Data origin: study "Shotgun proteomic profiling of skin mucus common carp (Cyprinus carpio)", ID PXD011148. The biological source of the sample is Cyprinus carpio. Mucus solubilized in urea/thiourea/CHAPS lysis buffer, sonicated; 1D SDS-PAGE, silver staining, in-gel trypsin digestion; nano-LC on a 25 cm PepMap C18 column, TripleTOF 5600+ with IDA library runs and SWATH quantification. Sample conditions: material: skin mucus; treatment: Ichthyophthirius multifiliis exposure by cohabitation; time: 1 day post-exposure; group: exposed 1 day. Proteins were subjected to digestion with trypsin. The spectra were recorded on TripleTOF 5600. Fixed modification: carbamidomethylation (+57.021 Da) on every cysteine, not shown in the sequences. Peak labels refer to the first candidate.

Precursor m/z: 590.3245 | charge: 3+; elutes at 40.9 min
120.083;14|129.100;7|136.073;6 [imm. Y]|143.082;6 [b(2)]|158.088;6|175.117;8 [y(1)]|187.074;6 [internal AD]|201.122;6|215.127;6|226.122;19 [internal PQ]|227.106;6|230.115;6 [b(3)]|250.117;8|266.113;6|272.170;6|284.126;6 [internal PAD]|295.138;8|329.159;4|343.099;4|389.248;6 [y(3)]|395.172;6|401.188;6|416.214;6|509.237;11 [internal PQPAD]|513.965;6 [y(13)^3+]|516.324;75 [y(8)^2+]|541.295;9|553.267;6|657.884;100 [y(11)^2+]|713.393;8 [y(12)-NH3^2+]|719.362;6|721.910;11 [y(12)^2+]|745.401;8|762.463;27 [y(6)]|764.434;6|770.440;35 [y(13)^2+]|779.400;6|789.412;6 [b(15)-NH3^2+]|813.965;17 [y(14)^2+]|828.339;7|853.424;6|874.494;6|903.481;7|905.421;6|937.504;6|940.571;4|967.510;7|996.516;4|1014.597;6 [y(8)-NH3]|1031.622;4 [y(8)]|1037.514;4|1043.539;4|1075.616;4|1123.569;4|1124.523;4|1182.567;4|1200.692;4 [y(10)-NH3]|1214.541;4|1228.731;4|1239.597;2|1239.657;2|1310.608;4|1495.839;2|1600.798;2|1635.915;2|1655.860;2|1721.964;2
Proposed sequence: AASPQPADIRPIYITR
Assignment confidence: high
Mods: none; Chemical formula: C79H129N23O23; Error: -6.5 ppm; Explained intensity: 61%; Protein: Serine/threonine-protein kinase Nek6-like (LOC109089434, A0A8C2JMN8); Neutral mass: 1767.952 Da